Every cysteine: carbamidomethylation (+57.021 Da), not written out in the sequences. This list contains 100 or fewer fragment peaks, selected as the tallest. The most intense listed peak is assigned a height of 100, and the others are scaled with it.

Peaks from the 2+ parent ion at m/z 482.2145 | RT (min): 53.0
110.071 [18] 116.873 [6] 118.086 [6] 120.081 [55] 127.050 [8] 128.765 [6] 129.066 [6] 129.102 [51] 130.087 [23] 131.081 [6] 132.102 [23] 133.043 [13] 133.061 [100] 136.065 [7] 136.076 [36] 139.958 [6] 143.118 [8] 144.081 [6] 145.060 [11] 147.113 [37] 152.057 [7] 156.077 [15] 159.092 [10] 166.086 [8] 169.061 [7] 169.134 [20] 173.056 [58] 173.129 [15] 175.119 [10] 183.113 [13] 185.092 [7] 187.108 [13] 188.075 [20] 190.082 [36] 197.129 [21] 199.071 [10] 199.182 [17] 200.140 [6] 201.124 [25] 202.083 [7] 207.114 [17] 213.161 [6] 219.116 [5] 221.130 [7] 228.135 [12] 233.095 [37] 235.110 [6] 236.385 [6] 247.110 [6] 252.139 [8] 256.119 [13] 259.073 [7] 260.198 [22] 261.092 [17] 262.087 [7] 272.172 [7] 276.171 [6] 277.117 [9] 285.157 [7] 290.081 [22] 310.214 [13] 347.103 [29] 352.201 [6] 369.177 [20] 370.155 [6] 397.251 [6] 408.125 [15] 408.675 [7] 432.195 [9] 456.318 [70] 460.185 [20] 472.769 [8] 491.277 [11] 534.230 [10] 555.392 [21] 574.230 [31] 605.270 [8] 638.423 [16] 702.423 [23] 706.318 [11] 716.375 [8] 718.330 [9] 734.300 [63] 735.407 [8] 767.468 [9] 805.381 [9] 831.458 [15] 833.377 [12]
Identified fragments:
y1 +N	133.061
y2 +G	190.082
y3 +S	277.117
b2 +CE	290.081
b3 +G	347.103
b4 +I	460.185
b5 +N	574.230
y2-NH3	173.056
a1	133.043
a2	262.087
a4	432.195
internal GIN	285.157
Best candidate: CEGINISGN
Estimated probability: 0.99
Molecular formula: C37H62N12O16S
Precursor mass error: +1.8 ppm
Explained intensity: 23%
Source protein: Large ribosomal subunit protein uL13 (rpl13a, Q1LYB7)
Protein positions: 40-48
Neutral mass: 962.414 Da
Specificity: one end was not made by the enzyme
Residues whose order the peaks leave open: C1-E2

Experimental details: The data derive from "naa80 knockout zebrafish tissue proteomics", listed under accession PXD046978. The sample comes from Danio rerio. Sample details: material: gut; genotype: wild type. Cleavage enzyme: trypsin. MS2 spectra: HCD, acquired on Orbitrap Exploris 480.